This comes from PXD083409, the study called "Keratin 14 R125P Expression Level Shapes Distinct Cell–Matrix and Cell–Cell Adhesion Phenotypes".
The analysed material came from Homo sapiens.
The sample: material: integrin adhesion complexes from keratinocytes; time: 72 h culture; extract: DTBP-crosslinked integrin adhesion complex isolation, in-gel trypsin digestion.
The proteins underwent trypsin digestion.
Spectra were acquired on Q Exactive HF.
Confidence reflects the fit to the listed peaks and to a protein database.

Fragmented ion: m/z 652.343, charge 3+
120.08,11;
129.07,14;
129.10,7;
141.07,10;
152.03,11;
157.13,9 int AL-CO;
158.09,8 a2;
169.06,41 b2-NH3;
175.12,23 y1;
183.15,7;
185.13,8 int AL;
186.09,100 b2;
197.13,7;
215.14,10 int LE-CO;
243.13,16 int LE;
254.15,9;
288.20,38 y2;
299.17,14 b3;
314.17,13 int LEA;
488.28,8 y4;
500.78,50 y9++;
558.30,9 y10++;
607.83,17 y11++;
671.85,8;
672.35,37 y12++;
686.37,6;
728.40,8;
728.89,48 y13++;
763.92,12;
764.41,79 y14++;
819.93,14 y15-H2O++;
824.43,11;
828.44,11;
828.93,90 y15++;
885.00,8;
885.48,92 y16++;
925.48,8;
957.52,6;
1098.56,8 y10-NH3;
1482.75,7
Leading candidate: GQLEALQ[Deamidated]VDGGRLEAELR
Confidence: almost certain, 99%
Calculated monoisotopic mass: 1954.0120 Da
Bond coverage: 11 of 17
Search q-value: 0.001
Source protein: Keratin, type II cytoskeletal 7 (KRT7, P08729)
Residues: 150-167
Organism: Homo sapiens